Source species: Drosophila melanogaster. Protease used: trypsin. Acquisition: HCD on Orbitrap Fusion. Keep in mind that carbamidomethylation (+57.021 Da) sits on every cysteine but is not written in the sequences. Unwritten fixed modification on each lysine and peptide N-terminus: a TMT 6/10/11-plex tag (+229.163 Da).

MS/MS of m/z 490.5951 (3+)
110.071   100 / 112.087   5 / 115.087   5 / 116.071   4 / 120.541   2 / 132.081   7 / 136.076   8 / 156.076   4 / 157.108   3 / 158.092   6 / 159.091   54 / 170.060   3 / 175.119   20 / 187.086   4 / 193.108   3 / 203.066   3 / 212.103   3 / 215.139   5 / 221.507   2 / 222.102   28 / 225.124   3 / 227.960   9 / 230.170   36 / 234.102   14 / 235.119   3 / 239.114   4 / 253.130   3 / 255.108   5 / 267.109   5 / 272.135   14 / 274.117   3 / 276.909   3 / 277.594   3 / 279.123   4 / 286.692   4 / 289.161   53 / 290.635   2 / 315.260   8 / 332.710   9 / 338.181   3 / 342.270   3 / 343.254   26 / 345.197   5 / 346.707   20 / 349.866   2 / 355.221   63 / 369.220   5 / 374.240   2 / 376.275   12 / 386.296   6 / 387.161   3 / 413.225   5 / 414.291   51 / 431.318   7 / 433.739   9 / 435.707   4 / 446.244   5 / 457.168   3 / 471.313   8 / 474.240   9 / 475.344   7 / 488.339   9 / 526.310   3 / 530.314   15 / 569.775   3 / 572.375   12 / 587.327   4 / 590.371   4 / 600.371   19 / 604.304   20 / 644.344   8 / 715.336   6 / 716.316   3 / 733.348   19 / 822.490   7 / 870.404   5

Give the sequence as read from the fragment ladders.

Precursor (3+) at m/z 490.5951: neutral mass 1468.763 Da.

In the y series, reading runs from the C-terminus and begins at water plus a proton (19.018):
y1 175.119: +156.101 = R
y2 289.161: +114.042 = N
y(n) 604.304: +315.143 = unidentified residues
y(n) 733.348: +129.044 = E
y(n) 870.404: +137.056 = H
Subtract the last y ion from the whole peptide (MH+): 599.37 = unidentified residues

The b series goes from the N-terminus, and its starting value is a proton (1.007):
b1 343.254: +342.247 = L/I with the terminal +229.16
b2 414.291: +71.037 = A
b3 600.371: +186.080 = W

Combined: LAWHE[315.143 Da]NR. These steps give only the mass of each gap. Any L could be I.

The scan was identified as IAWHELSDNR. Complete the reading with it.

LSD weighs 315.143, for the gap of 315.143.
Total: 1468.763 Da calculated, 1468.763 Da from the precursor.

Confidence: high, 99%
Peak identities: 175.119 is y1, 289.161 is y2, 604.304 is y5, 733.348 is y6, 870.404 is y7, 435.707 is y7 2+, 343.254 is b1, 414.291 is b2, 600.371 is b3, 369.220 is b4 2+, 433.739 is b5 2+, 157.108 is y1-H2O, 158.092 is y1-NH3, 272.135 is y2-NH3, 387.161 is y3-NH3, 715.336 is y6-H2O, 716.316 is y6-NH3, 315.260 is a1, 386.296 is a2, 572.375 is a3, 203.066 is int. SD, 239.114 is int. HE-CO, 267.109 is int. HE, 110.071 is immonium H, 112.087 is immonium R-NH3, 159.091 is immonium W, 230.170 is whole tag